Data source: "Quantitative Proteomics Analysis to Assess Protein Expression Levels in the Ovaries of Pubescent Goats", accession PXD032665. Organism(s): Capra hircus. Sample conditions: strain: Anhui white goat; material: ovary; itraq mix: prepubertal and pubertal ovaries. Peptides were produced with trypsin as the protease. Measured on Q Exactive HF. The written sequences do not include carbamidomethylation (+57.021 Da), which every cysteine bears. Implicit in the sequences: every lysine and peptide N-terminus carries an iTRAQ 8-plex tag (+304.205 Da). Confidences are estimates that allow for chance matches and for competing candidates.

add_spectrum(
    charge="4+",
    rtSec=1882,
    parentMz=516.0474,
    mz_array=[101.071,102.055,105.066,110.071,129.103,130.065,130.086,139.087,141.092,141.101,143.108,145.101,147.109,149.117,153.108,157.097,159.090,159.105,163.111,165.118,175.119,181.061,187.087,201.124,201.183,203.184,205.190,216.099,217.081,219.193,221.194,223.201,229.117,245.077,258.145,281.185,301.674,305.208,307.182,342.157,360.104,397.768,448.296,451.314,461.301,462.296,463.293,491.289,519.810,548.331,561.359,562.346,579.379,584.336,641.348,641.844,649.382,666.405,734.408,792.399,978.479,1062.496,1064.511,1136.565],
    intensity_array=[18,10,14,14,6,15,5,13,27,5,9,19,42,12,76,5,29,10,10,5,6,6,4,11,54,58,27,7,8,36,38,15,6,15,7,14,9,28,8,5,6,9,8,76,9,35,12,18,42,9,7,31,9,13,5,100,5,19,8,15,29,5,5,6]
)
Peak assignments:
- 641.844: b5²⁺
- 451.314: y1
- 519.810: b3²⁺
- 462.296: b2²⁺
- 562.346: y2-NH3
- 159.090: W immonium
- 305.208: whole tag
- 666.405: y3
- 491.289: b1
- 101.071: Q immonium
- 792.399: int. KDED
- 584.336: b4²⁺
- 463.293: a1
- 102.055: E immonium
- 579.379: y2
- 561.359: y2-H2O
- 360.104: int. DED
- 649.382: y3-NH3
Candidate sequences:
1) WKDEDISQK | confident
Mods: only the fixed ones | Elemental formula: C71[13C]21H149N22[15N]3O27 | Precursor error: -3.2 ppm | Bond coverage: 8 of 8 | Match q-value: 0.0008 | Stretches of unproven order: none